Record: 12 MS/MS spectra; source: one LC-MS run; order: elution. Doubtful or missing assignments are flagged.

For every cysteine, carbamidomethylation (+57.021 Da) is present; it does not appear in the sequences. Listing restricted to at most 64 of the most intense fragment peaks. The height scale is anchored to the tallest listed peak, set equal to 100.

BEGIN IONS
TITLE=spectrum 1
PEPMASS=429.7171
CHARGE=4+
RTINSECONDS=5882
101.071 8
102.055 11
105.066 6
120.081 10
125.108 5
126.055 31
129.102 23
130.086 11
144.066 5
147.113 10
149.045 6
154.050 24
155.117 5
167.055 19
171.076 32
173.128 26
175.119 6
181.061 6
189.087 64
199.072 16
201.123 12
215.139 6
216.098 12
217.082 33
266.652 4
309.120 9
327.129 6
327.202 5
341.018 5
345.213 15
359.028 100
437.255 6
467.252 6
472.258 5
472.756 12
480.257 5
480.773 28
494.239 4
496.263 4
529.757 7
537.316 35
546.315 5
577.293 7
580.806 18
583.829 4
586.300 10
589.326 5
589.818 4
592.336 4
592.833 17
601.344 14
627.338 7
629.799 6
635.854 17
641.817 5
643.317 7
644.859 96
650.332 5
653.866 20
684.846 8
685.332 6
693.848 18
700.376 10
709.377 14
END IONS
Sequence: LSESQLSFRRS[+79.9663]PTK
Probability correct: 90%
Fragment annotation: imm. Q at 101.071 | imm. E at 102.055 | imm. F at 120.081 | y1-H2O at 129.102 | y1-NH3 at 130.086 | y1 at 147.113 | a2 at 173.128 | b2 at 201.123 | y3-H2O at 327.202 | y3 at 345.213 | y7-H3PO4++ at 437.255 | y8-H3PO4++ at 480.773 | y8++ at 529.757 | y9-H3PO4++ at 537.316 | y9-H2O++ at 577.293 | y9++ at 586.300 | y10-H3PO4++ at 601.344 | y10-NH3++ at 641.817 | y11-H3PO4++ at 644.859 | y10++ at 650.332 | y11-H2O++ at 684.846 | y11-NH3++ at 685.332 | y11++ at 693.848 | y12-H3PO4++ at 709.377

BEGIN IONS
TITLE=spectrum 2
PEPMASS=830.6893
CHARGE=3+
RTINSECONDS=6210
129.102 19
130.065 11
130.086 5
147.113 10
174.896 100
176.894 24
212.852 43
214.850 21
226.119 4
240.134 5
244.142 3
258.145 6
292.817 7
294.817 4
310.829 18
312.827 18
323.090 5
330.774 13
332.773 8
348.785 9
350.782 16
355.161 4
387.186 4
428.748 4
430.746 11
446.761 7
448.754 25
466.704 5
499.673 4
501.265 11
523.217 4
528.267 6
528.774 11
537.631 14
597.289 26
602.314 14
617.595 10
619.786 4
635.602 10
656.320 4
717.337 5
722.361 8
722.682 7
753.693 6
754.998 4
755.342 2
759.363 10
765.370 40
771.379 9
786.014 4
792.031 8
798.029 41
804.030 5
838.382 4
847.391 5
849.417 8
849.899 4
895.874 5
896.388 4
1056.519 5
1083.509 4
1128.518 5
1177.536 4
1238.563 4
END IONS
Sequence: SRFHS[+79.9663]PSTTWS[+79.9663]PNKDTPQEK
Probability correct: 85%
Fragment annotation: y1-H2O at 129.102 | y1-NH3 at 130.086 | y1 at 147.113 | b2 at 244.142 | y2-H2O at 258.145 | int. PQE at 355.161 | y3-NH3 at 387.186 | y4 at 501.265 | b4 at 528.267 | y9++ at 528.774 | b5-H3PO4 at 597.289 | y5 at 602.314 | y11-H3PO4++ at 656.320 | y6 at 717.337 | parent-H3PO4+++ at 798.029 | b14-H3PO4++ at 838.382 | y15-H3PO4++ at 849.417 | b15-H3PO4++ at 895.874 | y9 at 1056.519

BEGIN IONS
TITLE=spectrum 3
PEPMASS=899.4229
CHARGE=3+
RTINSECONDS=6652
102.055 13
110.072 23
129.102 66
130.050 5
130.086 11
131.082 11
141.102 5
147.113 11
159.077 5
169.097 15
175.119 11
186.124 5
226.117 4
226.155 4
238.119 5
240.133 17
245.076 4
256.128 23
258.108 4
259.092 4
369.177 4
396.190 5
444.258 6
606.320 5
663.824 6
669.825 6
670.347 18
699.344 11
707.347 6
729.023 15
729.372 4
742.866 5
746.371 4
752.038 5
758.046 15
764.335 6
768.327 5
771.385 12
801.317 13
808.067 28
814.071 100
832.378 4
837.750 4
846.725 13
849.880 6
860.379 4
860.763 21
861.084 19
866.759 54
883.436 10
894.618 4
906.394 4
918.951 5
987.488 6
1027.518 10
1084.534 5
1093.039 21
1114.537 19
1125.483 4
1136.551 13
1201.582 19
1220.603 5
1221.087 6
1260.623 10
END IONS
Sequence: SAPASPNHAGVLSAHSSGAQTPES[+79.9663]LSR
Probability correct: 55%
Other contenders: SAPASPNHAGVLSAHSSGAQTPESLS[+79.9663]R (confidence 40%)
Fragment annotation, taking the likeliest candidate: imm. E at 102.055 | imm. H at 110.072 | a2 at 131.082 | int. AP-CO at 141.102 | b2 at 159.077 | int. AP at 169.097 | y1 at 175.119 | b3-H2O at 238.119 | int. APA at 240.133 | b3 at 256.128 | b5-H2O at 396.190 | y4-H3PO4 at 444.258 | y13-H3PO4++ at 669.825 | y6-H3PO4 at 670.347 | b15++ at 699.344 | b16++ at 742.866 | y6 at 768.327 | y7-H3PO4 at 771.385 | y25+++ at 846.725 | parent-H3PO4+++ at 866.759 | y18-H3PO4++ at 883.436 | y19-H3PO4++ at 918.951 | y20-H3PO4++ at 987.488 | y10-H3PO4 at 1027.518 | b12-H2O at 1084.534 | y22-H3PO4++ at 1093.039 | y11-H3PO4 at 1114.537 | y10 at 1125.483 | y23-H3PO4++ at 1136.551 | y12-H3PO4 at 1201.582 | y25-H3PO4++ at 1220.603 | y24++ at 1221.087 | b14 at 1260.623

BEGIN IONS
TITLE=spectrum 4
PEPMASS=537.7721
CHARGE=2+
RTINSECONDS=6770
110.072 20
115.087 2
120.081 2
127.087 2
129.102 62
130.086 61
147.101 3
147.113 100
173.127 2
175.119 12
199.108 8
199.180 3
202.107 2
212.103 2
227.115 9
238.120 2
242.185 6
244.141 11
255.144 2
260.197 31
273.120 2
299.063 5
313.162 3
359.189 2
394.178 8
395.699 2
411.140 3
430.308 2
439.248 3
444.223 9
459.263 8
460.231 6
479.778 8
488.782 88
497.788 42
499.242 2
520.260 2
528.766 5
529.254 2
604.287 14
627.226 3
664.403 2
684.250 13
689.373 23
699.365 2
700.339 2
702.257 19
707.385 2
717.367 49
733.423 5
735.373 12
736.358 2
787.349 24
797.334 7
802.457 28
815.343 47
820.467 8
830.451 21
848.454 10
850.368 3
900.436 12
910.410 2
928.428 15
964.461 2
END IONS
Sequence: SRS[+79.9663]FSGLIK
Probability correct: 99%
Fragment annotation: imm. F at 120.081 | y1-H2O at 129.102 | y1-NH3 at 130.086 | y1 at 147.113 | b2-NH3 at 227.115 | y2-H2O at 242.185 | b2 at 244.141 | y2 at 260.197 | b3-H3PO4 at 313.162 | b7-H3PO4++ at 359.189 | b3 at 411.140 | b4-H3PO4 at 460.231 | parent-H3PO4++ at 488.782 | parent-H2O++ at 528.766 | parent-NH3++ at 529.254 | b6-H3PO4 at 604.287 | b5-H2O at 627.226 | y6 at 664.403 | b6-H2O at 684.250 | b6 at 702.257 | b7-H3PO4 at 717.367 | y7-H3PO4 at 733.423 | a7 at 787.349 | b7-H2O at 797.334 | b7 at 815.343 | b8-H3PO4 at 830.451 | a8 at 900.436 | b8-H2O at 910.410 | b8 at 928.428

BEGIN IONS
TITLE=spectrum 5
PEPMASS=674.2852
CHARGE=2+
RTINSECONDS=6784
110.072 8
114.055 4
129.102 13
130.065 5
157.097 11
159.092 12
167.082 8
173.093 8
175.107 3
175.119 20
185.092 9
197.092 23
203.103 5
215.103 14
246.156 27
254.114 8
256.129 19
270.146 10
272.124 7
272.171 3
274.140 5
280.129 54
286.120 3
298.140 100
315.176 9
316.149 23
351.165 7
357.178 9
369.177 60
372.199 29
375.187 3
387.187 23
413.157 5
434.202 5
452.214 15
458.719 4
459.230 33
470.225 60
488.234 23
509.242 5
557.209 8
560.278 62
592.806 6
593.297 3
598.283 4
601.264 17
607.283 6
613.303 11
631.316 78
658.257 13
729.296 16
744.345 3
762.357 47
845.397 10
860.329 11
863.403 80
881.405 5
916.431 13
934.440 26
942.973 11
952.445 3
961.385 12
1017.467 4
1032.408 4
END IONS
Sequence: [+42.0106]-ATTATMATSGS[+79.9663]AR
Probability correct: 99%
Fragment annotation: b1 at 114.055 | int. TA at 173.093 | int. TT-CO at 175.107 | y1 at 175.119 | int. TT-H2O at 185.092 | b2-H2O at 197.092 | int. TT at 203.103 | b2 at 215.103 | y2 at 246.156 | int. TTA-H2O at 256.129 | int. TTA at 274.140 | b3-H2O at 298.140 | y3-H3PO4 at 315.176 | b3 at 316.149 | b4-H2O at 369.177 | y4-H3PO4 at 372.199 | int. TTAT at 375.187 | b4 at 387.187 | y3 at 413.157 | y5-H3PO4 at 459.230 | b5-H2O at 470.225 | b5 at 488.234 | y5 at 557.209 | y6-H3PO4 at 560.278 | b6-H2O at 601.264 | y7-H3PO4 at 631.316 | y6 at 658.257 | y7 at 729.296 | y8-H3PO4 at 762.357 | y8 at 860.329 | y9-H3PO4 at 863.403 | y10-H3PO4 at 934.440 | y9 at 961.385 | y10 at 1032.408

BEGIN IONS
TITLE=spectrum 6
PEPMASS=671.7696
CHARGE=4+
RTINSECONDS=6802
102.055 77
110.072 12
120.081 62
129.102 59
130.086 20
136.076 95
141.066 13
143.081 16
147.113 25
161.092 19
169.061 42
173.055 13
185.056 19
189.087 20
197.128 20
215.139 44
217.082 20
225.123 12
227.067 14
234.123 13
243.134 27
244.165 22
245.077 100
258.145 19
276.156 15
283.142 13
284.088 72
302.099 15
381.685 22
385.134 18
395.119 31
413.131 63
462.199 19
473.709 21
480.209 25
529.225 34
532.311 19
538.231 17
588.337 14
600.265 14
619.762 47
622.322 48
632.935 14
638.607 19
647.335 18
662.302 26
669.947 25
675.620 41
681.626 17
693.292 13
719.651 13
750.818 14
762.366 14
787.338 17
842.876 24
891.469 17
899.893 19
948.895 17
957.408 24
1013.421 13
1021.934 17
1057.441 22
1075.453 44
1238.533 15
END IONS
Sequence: EGDELEDNGKNFYES[+79.9663]DDDQKEK
Probability correct: 99%
Fragment annotation: a1 at 102.055 | imm. F at 120.081 | y1-H2O at 129.102 | y1-NH3 at 130.086 | imm. Y at 136.076 | y1 at 147.113 | b2-H2O at 169.061 | int. GD at 173.055 | int. EL-CO at 215.139 | int. DE-CO at 217.082 | int. EL-H2O at 225.123 | int. DE-H2O at 227.067 | int. EL at 243.134 | int. DE at 245.077 | y2-H2O at 258.145 | y2 at 276.156 | b3-H2O at 284.088 | b3 at 302.099 | y6++ at 381.685 | b4-H2O at 413.131 | y8-H3PO4++ at 473.709 | y4 at 532.311 | y9-H3PO4++ at 538.231 | y10-H3PO4++ at 619.762 | y15+++ at 632.935 | y5 at 647.335 | y11-H3PO4++ at 693.292 | y6 at 762.366 | y14-H3PO4++ at 842.876 | y15-H3PO4++ at 899.893 | y15++ at 948.895 | y16-H3PO4++ at 957.408 | y17-H3PO4++ at 1021.934 | y9-H3PO4 at 1075.453 | y10-H3PO4 at 1238.533

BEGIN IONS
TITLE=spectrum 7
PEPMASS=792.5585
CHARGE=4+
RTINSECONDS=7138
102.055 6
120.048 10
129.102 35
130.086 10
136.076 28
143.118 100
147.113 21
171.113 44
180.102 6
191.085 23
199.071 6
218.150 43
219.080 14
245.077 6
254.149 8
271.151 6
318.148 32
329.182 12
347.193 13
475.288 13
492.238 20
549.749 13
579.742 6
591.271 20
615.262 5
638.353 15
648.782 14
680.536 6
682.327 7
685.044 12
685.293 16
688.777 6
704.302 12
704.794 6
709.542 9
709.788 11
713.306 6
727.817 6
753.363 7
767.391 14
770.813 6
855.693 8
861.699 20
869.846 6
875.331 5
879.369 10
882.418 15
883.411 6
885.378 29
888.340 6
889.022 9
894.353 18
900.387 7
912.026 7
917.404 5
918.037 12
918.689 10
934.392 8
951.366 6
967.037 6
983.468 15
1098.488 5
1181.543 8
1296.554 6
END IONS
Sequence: GLM[+15.9949]AGGRPEGQYS[+79.9663]EDEDT[+79.9663]DTDEYKEAK
Probability correct: 80%
Other contenders: GLM[+15.9949]AGGRPEGQY[+79.9663]SEDEDT[+79.9663]DTDEYKEAK (confidence 20%)
Fragment annotation, taking the likeliest candidate: imm. E at 102.055 | y1-H2O at 129.102 | y1-NH3 at 130.086 | imm. Y at 136.076 | a2 at 143.118 | y1 at 147.113 | b2 at 171.113 | int. M[+15.9949]A-CO at 191.085 | y2 at 218.150 | int. M[+15.9949]A at 219.080 | int. ED at 245.077 | b3-CH4SO at 254.149 | int. GGR at 271.151 | b3 at 318.148 | y3-H2O at 329.182 | y3 at 347.193 | y4 at 475.288 | y8++ at 492.238 | y9++ at 549.749 | y10-H3PO4++ at 591.271 | y5 at 638.353 | y11-H3PO4++ at 648.782 | y12-H3PO4++ at 713.306 | y6 at 767.391 | y13-H3PO4++ at 770.813 | y14-H2O++ at 875.331 | y7 at 882.418 | y8 at 983.468 | y9 at 1098.488 | y11-H3PO4 at 1296.554

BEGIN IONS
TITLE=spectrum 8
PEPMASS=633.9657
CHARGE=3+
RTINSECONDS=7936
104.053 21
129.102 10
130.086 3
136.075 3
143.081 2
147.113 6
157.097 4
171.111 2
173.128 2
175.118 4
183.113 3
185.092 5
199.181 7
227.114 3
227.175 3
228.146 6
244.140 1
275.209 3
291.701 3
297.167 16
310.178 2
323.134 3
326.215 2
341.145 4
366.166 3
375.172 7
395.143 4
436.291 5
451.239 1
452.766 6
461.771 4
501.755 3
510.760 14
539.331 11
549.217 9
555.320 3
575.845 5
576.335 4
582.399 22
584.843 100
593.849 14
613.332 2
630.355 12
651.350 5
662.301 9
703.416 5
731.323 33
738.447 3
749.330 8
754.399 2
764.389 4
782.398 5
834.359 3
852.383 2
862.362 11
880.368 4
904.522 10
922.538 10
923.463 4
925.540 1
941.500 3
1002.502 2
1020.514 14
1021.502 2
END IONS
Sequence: RAS[+79.9663]PGLSMPSSS[+79.9663]PPIKK
Probability correct: 90%
Fragment annotation: imm. M at 104.053 | y1-H2O at 129.102 | y1-NH3 at 130.086 | y1 at 147.113 | int. PS-CO at 157.097 | int. GL at 171.111 | int. PS at 185.092 | b2 at 228.146 | y2 at 275.209 | y5++ at 291.701 | b3-H3PO4 at 297.167 | y6-H3PO4++ at 326.215 | b7-H2O++ at 366.166 | b7++ at 375.172 | b3 at 395.143 | int. PPIK at 436.291 | b5-H3PO4 at 451.239 | y9-H3PO4++ at 461.771 | y9-H2O++ at 501.755 | y9++ at 510.760 | b5 at 549.217 | y5 at 582.399 | b7-H3PO4 at 651.350 | b6 at 662.301 | b7-H2O at 731.323 | y7-H3PO4 at 738.447 | b7 at 749.330 | b8-H3PO4 at 782.398 | a8 at 852.383 | b8-H2O at 862.362 | b8 at 880.368 | y9-H3PO4 at 922.538 | y8 at 923.463 | y9-H2O at 1002.502 | y9 at 1020.514

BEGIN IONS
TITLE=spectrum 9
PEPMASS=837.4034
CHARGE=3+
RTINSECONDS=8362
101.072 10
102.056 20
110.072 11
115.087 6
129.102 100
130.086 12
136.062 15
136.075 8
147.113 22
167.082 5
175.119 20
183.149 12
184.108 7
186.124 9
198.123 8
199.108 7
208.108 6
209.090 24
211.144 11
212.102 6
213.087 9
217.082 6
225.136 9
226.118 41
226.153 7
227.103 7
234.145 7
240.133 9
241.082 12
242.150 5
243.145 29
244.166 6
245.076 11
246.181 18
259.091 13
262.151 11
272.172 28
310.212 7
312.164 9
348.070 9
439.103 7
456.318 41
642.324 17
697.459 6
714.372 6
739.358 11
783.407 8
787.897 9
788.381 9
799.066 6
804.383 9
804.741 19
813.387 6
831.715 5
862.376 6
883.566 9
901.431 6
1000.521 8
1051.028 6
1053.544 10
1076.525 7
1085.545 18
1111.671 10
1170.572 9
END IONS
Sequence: NKS[+79.9663]TSSAM[+15.9949]SGSHQDLSVIQPIVK
Probability correct: 65%
Other contenders: NKSTSSAM[+15.9949]SGS[+79.9663]HQDLSVIQPIVK (confidence 5%)
Fragment annotation, taking the likeliest candidate: imm. Q at 101.072 | imm. H at 110.072 | y1-H2O at 129.102 | y1-NH3 at 130.086 | y1 at 147.113 | b2-H2O at 225.136 | b2-NH3 at 226.118 | b2 at 243.145 | y2 at 246.181 | int. PIV at 310.212 | b3-H3PO4 at 312.164 | y4 at 456.318 | y6 at 697.459 | parent-H3PO4+++ at 804.741 | y8 at 883.566 | y20++ at 1051.028 | y21-H3PO4++ at 1085.545 | y10 at 1111.671

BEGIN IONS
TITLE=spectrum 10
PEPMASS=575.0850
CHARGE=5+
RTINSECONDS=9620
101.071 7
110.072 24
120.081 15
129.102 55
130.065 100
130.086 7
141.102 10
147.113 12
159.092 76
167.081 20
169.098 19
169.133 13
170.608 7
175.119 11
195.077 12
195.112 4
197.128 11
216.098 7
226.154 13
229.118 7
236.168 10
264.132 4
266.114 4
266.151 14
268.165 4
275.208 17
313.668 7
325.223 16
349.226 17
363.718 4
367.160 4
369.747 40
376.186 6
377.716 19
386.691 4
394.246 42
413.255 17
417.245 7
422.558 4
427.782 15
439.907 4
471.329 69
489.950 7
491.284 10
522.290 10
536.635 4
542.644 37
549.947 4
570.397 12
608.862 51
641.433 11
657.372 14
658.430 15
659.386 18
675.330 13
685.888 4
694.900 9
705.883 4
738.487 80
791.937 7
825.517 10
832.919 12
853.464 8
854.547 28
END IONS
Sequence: KPPAPPS[+79.9663]PVQSQSPS[+79.9663]TNWSPAVPVKK
Probability correct: 30%
Other contenders: KPPAPPS[+79.9663]PVQSQS[+79.9663]PSTNWSPAVPVKK (confidence 30%); KPPAPPS[+79.9663]PVQS[+79.9663]QSPSTNWSPAVPVKK (confidence 10%); KPPAPPS[+79.9663]PVQSQSPST[+79.9663]NWSPAVPVKK (confidence 10%)
Fragment annotation, taking the likeliest candidate: imm. Q at 101.071 | y1-H2O at 129.102 | y1-NH3 at 130.086 | y1 at 147.113 | imm. W at 159.092 | b2 at 226.154 | y4++ at 236.168 | int. PPA at 266.151 | int. PAV at 268.165 | y2 at 275.208 | int. PVK at 325.223 | y7++ at 369.747 | b8-H3PO4++ at 377.716 | b4 at 394.246 | y4 at 471.329 | b10-H3PO4++ at 491.284 | y5 at 570.397 | y6 at 641.433 | b7-H3PO4 at 657.372 | y7 at 738.487 | y8 at 825.517

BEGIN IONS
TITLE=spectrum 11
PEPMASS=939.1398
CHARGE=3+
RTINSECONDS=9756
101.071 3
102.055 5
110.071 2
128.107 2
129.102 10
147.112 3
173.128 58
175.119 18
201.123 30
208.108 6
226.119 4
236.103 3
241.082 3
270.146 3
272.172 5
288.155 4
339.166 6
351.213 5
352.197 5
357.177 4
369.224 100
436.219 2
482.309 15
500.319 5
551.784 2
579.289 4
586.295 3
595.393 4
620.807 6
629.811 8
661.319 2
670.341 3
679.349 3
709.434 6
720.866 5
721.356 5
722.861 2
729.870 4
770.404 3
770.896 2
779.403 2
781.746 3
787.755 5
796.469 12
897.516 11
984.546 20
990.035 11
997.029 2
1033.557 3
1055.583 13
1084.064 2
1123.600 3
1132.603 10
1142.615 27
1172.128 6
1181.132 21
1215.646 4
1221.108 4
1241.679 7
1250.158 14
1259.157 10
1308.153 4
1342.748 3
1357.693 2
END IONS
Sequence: TVSS[+79.9663]PPTSPRPGSAATVSASTSNIIPPR
Probability correct: 90%
Other contenders: TVSSPPTS[+79.9663]PRPGSAATVSASTSNIIPPR (confidence 10%)
Fragment annotation, taking the likeliest candidate: a2 at 173.128 | y1 at 175.119 | b2 at 201.123 | b3-H2O at 270.146 | y2 at 272.172 | b3 at 288.155 | y3-H2O at 351.213 | y3-NH3 at 352.197 | b4-H3PO4 at 357.177 | y3 at 369.224 | y4 at 482.309 | y5 at 595.393 | y6 at 709.434 | y7 at 796.469 | y8 at 897.516 | y9 at 984.546 | y20++ at 990.035 | y21++ at 1033.557 | y10 at 1055.583 | y23-H2O++ at 1123.600 | y23++ at 1132.603 | y11 at 1142.615 | y24-H2O++ at 1172.128 | y24++ at 1181.132 | y25-H3PO4++ at 1215.646 | y12 at 1241.679 | y26-H3PO4++ at 1259.157 | y26++ at 1308.153

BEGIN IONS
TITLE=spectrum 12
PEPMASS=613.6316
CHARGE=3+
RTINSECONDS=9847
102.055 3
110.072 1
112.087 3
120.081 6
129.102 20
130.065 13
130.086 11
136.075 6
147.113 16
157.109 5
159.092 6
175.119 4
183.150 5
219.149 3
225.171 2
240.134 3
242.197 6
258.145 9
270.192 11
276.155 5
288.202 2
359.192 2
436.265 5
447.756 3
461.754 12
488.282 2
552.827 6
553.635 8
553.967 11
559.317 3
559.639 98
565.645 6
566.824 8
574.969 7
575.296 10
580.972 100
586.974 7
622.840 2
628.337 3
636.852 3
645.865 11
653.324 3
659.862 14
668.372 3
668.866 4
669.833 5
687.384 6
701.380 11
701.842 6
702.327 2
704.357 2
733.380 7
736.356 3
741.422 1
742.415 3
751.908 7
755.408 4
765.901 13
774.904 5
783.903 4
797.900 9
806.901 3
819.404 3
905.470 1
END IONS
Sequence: RIPS[+79.9663]WSGRPIWM[+15.9949]EK
Probability correct: 95%
Fragment annotation: imm. E at 102.055 | imm. R-NH3 at 112.087 | y1-H2O at 129.102 | y1-NH3 at 130.086 | y1 at 147.113 | imm. W at 159.092 | b3-H2O++ at 175.119 | a2 at 242.197 | y2-H2O at 258.145 | b2 at 270.192 | y2 at 276.155 | y3-CH4SO at 359.192 | b4-H3PO4 at 436.265 | b8-H3PO4++ at 461.754 | b10-H3PO4++ at 566.824 | parent-H3PO4+++ at 580.972 | y10++ at 653.324 | b11-H3PO4++ at 659.862 | b12-H3PO4++ at 733.380 | y12-H3PO4++ at 736.356 | y6-CH4SO at 755.408 | b13-H3PO4++ at 797.900 | y6 at 819.404

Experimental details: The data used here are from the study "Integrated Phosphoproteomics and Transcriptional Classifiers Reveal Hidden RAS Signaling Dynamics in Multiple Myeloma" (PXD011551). organism=Homo sapiens. Recorded for this sample: health: multiple myeloma; strain: MM.1S; extract: phosphopeptide enrichment (Fe3+-IMAC). The digest was prepared with trypsin. Precursors were fragmented using HCD; instrument: Q Exactive Plus.